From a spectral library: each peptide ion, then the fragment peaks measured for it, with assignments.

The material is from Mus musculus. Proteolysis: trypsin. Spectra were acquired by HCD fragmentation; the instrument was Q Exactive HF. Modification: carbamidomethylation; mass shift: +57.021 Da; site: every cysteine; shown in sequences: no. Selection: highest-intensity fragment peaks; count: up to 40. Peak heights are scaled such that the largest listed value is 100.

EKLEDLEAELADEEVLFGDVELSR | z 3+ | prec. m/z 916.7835
Masse 120.081, Int. 16 "imm(F)";
Masse 129.102, Int. 10;
Masse 175.118, Int. 16 "y1";
Masse 187.070, Int. 7 "AD internal";
Masse 201.087, Int. 9 "EA internal";
Masse 201.123, Int. 8 "LS internal";
Masse 217.081, Int. 7 "ED-CO internal";
Masse 229.117, Int. 8 "DL internal";
Masse 240.097, Int. 6;
Masse 240.135, Int. 7 "b2-H2O";
Masse 243.133, Int. 9 "LE internal";
Masse 245.076, Int. 22 "ED internal";
Masse 259.091, Int. 13 "EE internal";
Masse 262.150, Int. 8 "y2";
Masse 300.154, Int. 10 "LAD internal";
Masse 314.171, Int. 6 "LEA internal";
Masse 316.114, Int. 7 "ADE internal";
Masse 358.160, Int. 11 "LED internal";
Masse 374.118, Int. 14 "DEE internal";
Masse 375.234, Int. 14 "y3";
Masse 504.276, Int. 13 "y4";
Masse 558.237, Int. 7;
Masse 603.344, Int. 38 "y5";
Masse 718.371, Int. 15 "y6";
Masse 775.392, Int. 91 "y7";
Masse 839.406, Int. 6 "b7-H2O";
Masse 857.408, Int. 6 "b15++";
Masse 910.454, Int. 7 "b8-H2O";
Masse 922.460, Int. 100 "y8";
Masse 928.451, Int. 8 "b8";
Masse 1035.542, Int. 60 "y9";
Masse 1039.488, Int. 7 "b9-H2O";
Masse 1057.501, Int. 17 "b9";
Masse 1134.615, Int. 16 "y10";
Masse 1135.604, Int. 7;
Masse 1170.588, Int. 11 "b10";
Masse 1241.609, Int. 7;
Masse 1263.657, Int. 7 "y11";
Masse 1356.647, Int. 8 "b12";
Masse 1614.739, Int. 6 "b14"
Confidence: near certain

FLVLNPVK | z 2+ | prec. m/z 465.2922
Masse 120.081, Int. 100 "imm(F)";
Masse 129.102, Int. 16 "y1-H2O";
Masse 130.064, Int. 6;
Masse 130.086, Int. 10 "y1-NH3";
Masse 136.075, Int. 15;
Masse 143.117, Int. 5;
Masse 147.112, Int. 17 "y1";
Masse 157.133, Int. 3;
Masse 159.091, Int. 9;
Masse 169.133, Int. 11 "PV-CO internal";
Masse 170.060, Int. 7;
Masse 173.128, Int. 5;
Masse 175.118, Int. 8;
Masse 185.164, Int. 7 "LV-CO internal";
Masse 187.085, Int. 3;
Masse 197.128, Int. 7 "PV internal";
Masse 199.179, Int. 5;
Masse 213.159, Int. 5 "LV internal";
Masse 223.710, Int. 3;
Masse 228.131, Int. 3 "LN internal";
Masse 233.164, Int. 41 "a2";
Masse 246.180, Int. 3 "y2";
Masse 248.083, Int. 3;
Masse 255.147, Int. 4;
Masse 261.159, Int. 13 "b2";
Masse 272.173, Int. 7;
Masse 283.143, Int. 4;
Masse 286.138, Int. 3;
Masse 311.169, Int. 3 "NPV internal";
Masse 327.202, Int. 4 "VLN internal";
Masse 343.233, Int. 26 "y3";
Masse 362.024, Int. 6;
Masse 424.251, Int. 3 "VLNP internal";
Masse 440.252, Int. 4 "y4-NH3";
Masse 457.278, Int. 13 "y4";
Masse 570.358, Int. 9 "y5";
Masse 594.342, Int. 4;
Masse 595.349, Int. 5;
Masse 669.427, Int. 23 "y6";
Masse 782.515, Int. 5 "y7"
Confidence: near certain

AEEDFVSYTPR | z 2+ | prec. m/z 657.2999
Masse 120.081, Int. 48 "imm(F)";
Masse 129.065, Int. 15;
Masse 129.102, Int. 53;
Masse 130.086, Int. 18;
Masse 136.075, Int. 41 "imm(Y)";
Masse 147.112, Int. 28;
Masse 155.081, Int. 19;
Masse 173.091, Int. 54 "a2";
Masse 175.119, Int. 57 "y1";
Masse 196.144, Int. 20;
Masse 197.128, Int. 25;
Masse 201.086, Int. 49 "b2";
Masse 203.102, Int. 100;
Masse 212.102, Int. 25;
Masse 214.154, Int. 34;
Masse 224.138, Int. 15;
Masse 240.097, Int. 14;
Masse 242.149, Int. 22;
Masse 245.075, Int. 17 "ED internal";
Masse 255.144, Int. 19 "y2-NH3";
Masse 272.171, Int. 18 "y2";
Masse 304.162, Int. 16;
Masse 324.190, Int. 22;
Masse 325.187, Int. 15;
Masse 395.228, Int. 17;
Masse 433.204, Int. 16;
Masse 623.312, Int. 78 "y5";
Masse 645.358, Int. 18;
Masse 646.344, Int. 19;
Masse 648.366, Int. 15;
Masse 676.323, Int. 26;
Masse 722.381, Int. 40 "y6";
Masse 789.408, Int. 32;
Masse 869.448, Int. 47 "y7";
Masse 902.495, Int. 23;
Masse 973.531, Int. 46;
Masse 984.471, Int. 25 "y8";
Masse 1011.417, Int. 14;
Masse 1072.597, Int. 41;
Masse 1113.513, Int. 28 "y9"
Confidence: near certain